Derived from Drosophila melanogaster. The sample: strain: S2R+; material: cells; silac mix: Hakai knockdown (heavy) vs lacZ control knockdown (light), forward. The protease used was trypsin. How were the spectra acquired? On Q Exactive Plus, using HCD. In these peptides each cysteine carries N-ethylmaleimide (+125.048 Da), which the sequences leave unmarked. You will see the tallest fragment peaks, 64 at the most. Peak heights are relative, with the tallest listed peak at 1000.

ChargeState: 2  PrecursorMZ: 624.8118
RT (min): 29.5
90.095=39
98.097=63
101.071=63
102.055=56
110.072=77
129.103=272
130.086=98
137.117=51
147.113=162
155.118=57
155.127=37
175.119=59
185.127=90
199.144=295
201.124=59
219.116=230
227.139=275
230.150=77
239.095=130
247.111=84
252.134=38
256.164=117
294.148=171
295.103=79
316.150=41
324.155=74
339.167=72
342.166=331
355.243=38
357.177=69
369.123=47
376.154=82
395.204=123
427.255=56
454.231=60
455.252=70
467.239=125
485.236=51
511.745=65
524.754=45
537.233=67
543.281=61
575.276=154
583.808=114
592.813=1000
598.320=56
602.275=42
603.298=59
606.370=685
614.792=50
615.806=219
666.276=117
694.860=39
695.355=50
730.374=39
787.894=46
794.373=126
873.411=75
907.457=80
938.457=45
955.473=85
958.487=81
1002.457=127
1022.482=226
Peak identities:
y1 +K	147.11
y2 +M[Oxidation]	294.15
y4 +NE	537.23
y5 +E	666.28
y6 +K	794.37
y7 +L	907.46
y7^2	454.23
y8 +D	1022.48
y8^2	511.75
b2 +[Delta:H(2)C(2)]-VT	227.14
b3 +D	342.17
b4 +L	455.25
b8	955.47
y1-18	129.10
y1-17	130.09
y2-64	230.15
y5-64	602.28
y6-64	730.37
y8-64	958.49
b3-18	324.16
b6-17	695.36
a1	98.10
a2	199.14
a4	427.26
precursor-64^2	592.81
precursor-18^2	615.81
Imm-E	102.06
Peptide: [Delta:H(2)C(2)]-VTDLKENEM[Oxidation]K (confidence 0.50)